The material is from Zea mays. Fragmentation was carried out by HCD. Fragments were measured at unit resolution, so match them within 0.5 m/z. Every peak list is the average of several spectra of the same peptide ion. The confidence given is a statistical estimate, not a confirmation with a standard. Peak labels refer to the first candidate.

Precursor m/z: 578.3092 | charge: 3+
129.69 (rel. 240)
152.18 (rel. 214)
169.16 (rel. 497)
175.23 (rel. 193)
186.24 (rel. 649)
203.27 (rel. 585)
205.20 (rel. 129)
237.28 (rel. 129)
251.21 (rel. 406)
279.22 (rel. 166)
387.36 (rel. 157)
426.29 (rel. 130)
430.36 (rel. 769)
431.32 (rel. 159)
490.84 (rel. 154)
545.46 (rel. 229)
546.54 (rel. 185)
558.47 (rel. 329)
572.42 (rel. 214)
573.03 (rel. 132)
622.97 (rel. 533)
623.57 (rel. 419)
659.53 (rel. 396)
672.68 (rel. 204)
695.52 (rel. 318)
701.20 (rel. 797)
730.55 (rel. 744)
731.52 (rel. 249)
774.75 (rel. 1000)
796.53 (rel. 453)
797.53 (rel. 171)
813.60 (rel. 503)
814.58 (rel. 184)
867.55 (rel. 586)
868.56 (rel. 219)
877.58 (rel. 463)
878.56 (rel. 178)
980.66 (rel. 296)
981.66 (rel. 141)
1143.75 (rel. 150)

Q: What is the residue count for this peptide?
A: Peptide length = 16 residues.

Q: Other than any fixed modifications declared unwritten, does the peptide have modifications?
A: None.

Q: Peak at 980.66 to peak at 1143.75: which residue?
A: Measured gap 163.09 versus residue mass 163.06: a match to tyrosine (Y).

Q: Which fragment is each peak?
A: 169.16 is b2-NH3; 175.23 is y1; 186.24 is b2; 430.36 is y4; 431.32 is y4 iso1; 490.84 is y9^2; 558.47 is y5; 622.97 is y11^2; 672.68 is y12^2; 695.52 is y6; 701.20 is y13^2 or b13^2; 774.75 is y14^2; 796.53 is y7; 797.53 is y7 iso1; 867.55 is y8; 868.56 is y8 iso1; 980.66 is y9; 981.66 is y9 iso1; 1143.75 is y10

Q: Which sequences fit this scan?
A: GQFGVTYLATHKPTGR
Posterior probability: 99%

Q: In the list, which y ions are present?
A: y1, y4, y5, y6, y7, y8, y9, y10, y11, y12 and y14.